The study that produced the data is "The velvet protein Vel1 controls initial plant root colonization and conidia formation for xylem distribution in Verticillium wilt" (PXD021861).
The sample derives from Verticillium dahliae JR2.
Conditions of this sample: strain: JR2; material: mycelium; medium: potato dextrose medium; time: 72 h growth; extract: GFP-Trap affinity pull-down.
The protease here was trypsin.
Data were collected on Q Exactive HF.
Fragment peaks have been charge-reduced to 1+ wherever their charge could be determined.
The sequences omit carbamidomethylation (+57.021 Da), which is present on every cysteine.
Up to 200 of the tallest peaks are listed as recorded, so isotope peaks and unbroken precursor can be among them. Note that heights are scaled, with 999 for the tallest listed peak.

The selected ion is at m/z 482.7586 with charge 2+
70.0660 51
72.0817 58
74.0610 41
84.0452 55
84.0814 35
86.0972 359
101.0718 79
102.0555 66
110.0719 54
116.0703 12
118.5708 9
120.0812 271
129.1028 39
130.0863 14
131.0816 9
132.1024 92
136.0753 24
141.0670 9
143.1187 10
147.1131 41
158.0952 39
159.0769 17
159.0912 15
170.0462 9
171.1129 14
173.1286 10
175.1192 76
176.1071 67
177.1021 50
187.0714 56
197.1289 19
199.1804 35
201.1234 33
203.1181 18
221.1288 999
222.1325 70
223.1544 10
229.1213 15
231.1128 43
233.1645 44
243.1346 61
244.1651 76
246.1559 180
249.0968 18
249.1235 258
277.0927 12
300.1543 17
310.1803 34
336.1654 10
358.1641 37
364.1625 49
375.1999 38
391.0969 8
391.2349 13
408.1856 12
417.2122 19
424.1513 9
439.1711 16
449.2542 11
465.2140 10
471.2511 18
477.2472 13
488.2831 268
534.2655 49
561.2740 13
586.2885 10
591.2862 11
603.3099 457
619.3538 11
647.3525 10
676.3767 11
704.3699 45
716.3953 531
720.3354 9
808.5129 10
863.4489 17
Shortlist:
1. TFIDLEAR - 99%
Mods: none
Molecular formula: C43H69N11O14
Precursor mass error: +0.1 ppm
Bond coverage: 6 of 7
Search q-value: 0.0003
Assignments: 74.0610 = a1; 84.0452 = imm E-H2O; 86.0972 = imm L/I; 102.0555 = imm E; 120.0812 = imm F; 158.0952 = y1-NH3; 175.1192 = y1; 221.1288 = a2; 222.1325 = a2 13C; 231.1128 = b2-H2O; 243.1346 = int. LE; 246.1559 = y2; 249.1235 = b2; 358.1641 = int. DLE; 375.1999 = y3; 488.2831 = y4; 586.2885 = y5-NH3; 603.3099 = y5; 716.3953 = y6